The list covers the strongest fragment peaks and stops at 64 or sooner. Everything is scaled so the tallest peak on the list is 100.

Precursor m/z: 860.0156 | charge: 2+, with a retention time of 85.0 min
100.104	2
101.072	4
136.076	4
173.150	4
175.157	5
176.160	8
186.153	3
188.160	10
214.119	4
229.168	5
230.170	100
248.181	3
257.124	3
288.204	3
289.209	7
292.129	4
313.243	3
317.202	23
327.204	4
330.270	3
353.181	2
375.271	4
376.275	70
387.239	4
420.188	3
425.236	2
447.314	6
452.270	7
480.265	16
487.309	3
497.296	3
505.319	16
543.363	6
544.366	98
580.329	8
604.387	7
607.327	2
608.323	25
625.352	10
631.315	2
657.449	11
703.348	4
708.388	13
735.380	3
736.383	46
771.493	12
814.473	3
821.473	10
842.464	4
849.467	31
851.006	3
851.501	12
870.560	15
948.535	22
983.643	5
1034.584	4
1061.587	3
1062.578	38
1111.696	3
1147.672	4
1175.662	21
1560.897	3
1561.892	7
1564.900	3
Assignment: (tmt)-SYQQIVNIPAK(tmt) (confident)
Monoisotopic mass: 1718.0133 Da; Share of listed intensity explained: 82%; Bonds covered: 10 of 10; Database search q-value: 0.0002; Protein match: Complement C3 (C3, A0A8C0NYP3); Location: 931-941; Protein's organism: Canis lupus; Neutral mass: 1718.017 Da; Stretches of unproven order: none
Annotation: 230.170 intact tag | 544.366 y3 | 376.275 y1 | 736.383 b4 | 1062.578 b7 | 849.467 b5 | 608.323 b3 | 317.202 b1 | 948.535 b6 | 1175.662 b8 | 480.265 b2 | 870.560 y6 | 708.388 a4 | 771.493 y5 | 851.501 parent-NH3(2+) | 657.449 y4 | 821.473 a5 | 580.329 a3 | 452.270 a2 | 289.209 a1 | 447.314 y2 | 983.643 y7 | 136.076 imm. Y | 101.072 imm. Q | 214.119 int. VN | 1034.584 a7 | 1147.672 a8 | 292.129 int. YQ | 327.204 int. IVN | 851.006 parent-H2O(2+) | 420.188 int. YQQ | 257.124 int. QQ | 1111.696 y8

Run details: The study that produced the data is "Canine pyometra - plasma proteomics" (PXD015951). Biological source: Canis lupus familiaris. Sample details: material: blood plasma. Proteolysis was carried out with trypsin. The data come from Q Exactive Plus.